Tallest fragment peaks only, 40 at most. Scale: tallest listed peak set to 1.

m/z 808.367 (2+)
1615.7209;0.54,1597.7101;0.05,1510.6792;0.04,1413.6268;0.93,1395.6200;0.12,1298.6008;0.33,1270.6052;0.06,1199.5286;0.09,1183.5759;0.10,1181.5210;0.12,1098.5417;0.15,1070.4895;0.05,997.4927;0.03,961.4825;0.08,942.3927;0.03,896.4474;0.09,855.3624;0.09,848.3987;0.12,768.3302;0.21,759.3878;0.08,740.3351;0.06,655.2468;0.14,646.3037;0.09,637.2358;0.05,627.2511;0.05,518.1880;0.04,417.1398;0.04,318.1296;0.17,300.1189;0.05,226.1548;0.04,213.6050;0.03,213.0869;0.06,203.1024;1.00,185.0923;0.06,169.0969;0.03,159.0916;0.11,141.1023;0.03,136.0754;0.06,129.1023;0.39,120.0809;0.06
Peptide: DDWTHLSSKEVDPS, 99%
Theoretical neutral mass: 1614.7162 Da | Source protein: Sequestosome-1 (SQSTM1, Q13501) | Residues: 336-349 | Order not shown by the fragments: D1-W3
Ion assignments: {"y2 +PS": 203.1024, "y3 +D": 318.1296, "y8": 848.3987, "y9 +L": 961.4825, "y10 +H": 1098.5417, "b3 +DDW": 417.1398, "b4 +T": 518.1880, "b5 +H": 655.2468, "b6 +L": 768.3302, "b7 +S": 855.3624, "b8 +S": 942.3927, "b9 +K": 1070.4895, "b10 +E": 1199.5286, "b11 +V": 1298.6008, "b12 +D": 1413.6268, "b13 +P": 1510.6792, "y2-H2O": 185.0923, "y3-H2O": 300.1189, "b5-H2O": 637.2358, "b10-H2O": 1181.5210, "b12-H2O": 1395.6200, "a5": 627.2511, "a6": 740.3351, "a11": 1270.6052, "prec": 1615.7209, "internal DP": 213.0869, "imm W": 159.0916}

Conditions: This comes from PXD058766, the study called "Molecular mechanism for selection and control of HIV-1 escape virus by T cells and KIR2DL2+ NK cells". The study covers Homo sapiens and Human immunodeficiency virus 1. Recorded for this sample: strain: CD4.221-C*12:02; material: B lymphoblastoid cells; treatment: HIV-1 NL4-3 PolV472A infection; genotype: virus Pol V472A mutant; time: 3 days post infection; extract: HLA class I peptides (W6/32 immunoprecipitation); fraction: even fraction pool. No protease digestion was performed before the peptides were measured. Instrument of acquisition: Q Exactive HF.